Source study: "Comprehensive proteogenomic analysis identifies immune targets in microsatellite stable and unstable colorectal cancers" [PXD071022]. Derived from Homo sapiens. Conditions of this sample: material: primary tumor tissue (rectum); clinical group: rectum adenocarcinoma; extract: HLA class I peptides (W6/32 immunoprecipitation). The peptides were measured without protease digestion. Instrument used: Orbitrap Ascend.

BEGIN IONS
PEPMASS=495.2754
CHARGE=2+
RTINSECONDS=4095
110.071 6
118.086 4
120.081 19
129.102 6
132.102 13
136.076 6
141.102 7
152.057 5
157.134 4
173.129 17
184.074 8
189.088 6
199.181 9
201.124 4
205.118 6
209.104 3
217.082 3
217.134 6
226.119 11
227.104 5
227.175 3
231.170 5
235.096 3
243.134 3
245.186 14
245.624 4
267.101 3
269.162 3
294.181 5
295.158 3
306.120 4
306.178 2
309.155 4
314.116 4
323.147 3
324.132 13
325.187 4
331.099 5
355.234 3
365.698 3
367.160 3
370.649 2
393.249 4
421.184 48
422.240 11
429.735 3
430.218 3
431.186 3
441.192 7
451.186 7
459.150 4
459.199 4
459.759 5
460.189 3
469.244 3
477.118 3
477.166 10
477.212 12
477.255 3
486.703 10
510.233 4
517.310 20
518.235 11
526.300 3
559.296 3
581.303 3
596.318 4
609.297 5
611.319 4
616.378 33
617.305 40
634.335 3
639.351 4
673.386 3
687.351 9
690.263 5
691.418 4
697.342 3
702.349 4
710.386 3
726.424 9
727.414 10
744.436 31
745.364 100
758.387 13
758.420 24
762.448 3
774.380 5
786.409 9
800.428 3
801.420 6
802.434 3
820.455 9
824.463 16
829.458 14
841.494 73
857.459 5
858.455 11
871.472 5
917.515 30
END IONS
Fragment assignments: {"y1 +L": 132.10, "y2 +I": 245.19, "b2 +HA": 209.10, "b3 +D": 324.13, "b4 +P": 421.18, "b5 +P": 518.24, "b6 +V": 617.31, "b6²⁺": 309.16, "b7 +Q": 745.36, "b8 +I": 858.46, "y2-H2O": 227.18, "y3-H2O": 355.23, "b3-H2O": 306.12, "internal-PPV": 294.18, "internal-PVQ": 325.19, "internal-PPVQ": 422.24, "imm H": 110.07}
Plausible peptides:
- HADPPVQIL: secure
Mods: none
Error: +2.1 ppm
Explained intensity: 31%
Bond coverage: 7 of 8
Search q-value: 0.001
Measured neutral mass: 988.536 Da
Residues the ladder does not order: H1-A2